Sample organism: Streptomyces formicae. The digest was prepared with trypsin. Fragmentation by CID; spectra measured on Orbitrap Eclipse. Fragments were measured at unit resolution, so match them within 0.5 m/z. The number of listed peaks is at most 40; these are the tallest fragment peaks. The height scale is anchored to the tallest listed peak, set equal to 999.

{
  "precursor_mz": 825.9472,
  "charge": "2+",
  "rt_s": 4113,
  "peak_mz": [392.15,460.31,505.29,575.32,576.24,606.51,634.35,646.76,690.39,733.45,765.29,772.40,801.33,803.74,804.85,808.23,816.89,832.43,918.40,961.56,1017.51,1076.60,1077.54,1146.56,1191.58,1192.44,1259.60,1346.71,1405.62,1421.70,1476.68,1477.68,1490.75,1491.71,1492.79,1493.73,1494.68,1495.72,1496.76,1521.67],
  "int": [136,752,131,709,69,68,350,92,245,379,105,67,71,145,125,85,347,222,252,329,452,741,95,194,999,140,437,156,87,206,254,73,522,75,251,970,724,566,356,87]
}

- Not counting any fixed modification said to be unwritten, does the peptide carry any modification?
  Affirmative: a TMTpro tag on the N-terminus.

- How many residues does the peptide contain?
  12 amino acid residues.

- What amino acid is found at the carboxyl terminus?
  Arginine, i.e. R.

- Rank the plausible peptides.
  {"[+304.2071]-SLEVVEDDTLAR": 0.99}

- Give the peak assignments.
  460.31 (y4), 575.32 (y5), 690.39 (y6), 918.40 (y8), 1017.51 (y9), 1146.56 (y10), 1259.60 (y11), 392.15 (b1), 505.29 (b2), 634.35 (b3), 733.45 (b4), 832.43 (b5), 961.56 (b6), 1076.60 (b7), 1191.58 (b8), 1405.62 (b10), 1476.68 (b11), 801.33 (y7-H2O), 606.51 (a3), 816.89 (prec-H2O++), 576.24 (y5 M+1), 1077.54 (b7 M+1), 1192.44 (b8 M+1), 1477.68 (b11 M+1)

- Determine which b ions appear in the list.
  b1, b2, b3, b4, b5, b6, b7, b8, b10 and b11.